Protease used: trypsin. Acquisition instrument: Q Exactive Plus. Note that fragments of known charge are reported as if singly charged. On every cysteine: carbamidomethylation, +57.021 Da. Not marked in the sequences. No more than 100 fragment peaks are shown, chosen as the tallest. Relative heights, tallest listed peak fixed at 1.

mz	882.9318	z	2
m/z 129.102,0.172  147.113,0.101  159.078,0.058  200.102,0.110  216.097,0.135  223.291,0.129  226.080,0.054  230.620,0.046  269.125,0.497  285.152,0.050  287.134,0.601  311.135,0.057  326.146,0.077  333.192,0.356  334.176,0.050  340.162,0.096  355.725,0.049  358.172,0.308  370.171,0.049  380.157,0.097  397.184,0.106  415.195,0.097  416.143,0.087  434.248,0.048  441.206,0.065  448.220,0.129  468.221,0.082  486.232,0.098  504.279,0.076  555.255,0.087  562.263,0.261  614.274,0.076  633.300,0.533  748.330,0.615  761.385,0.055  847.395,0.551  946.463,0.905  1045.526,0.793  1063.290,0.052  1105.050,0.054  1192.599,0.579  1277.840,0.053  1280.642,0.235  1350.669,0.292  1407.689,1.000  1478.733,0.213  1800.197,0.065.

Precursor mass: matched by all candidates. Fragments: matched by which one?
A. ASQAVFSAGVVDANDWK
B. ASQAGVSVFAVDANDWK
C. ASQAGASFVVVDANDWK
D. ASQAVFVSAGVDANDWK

C. The number of matched b and y ions is 13 for A, 14 for B, 18 for C and 12 for D.

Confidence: high
Fragment matches:
147.11,y1
333.19,y2
448.22,y3
562.26,y4
633.30,y5
748.33,y6
847.40,y7
946.46,y8
1045.53,y9
1192.60,y10
1350.67,y12
1407.69,y13
1478.73,y14
159.08,b2
287.13,b3
358.17,b4
415.20,b5
486.23,b6
129.10,y1-H2O
269.13,b3-H2O
340.16,b4-H2O
397.18,b5-H2O
468.22,b6-H2O
555.26,b7-H2O
200.10,internal QA
216.10,internal SQ
334.18,internal SFV
416.14,internal DAND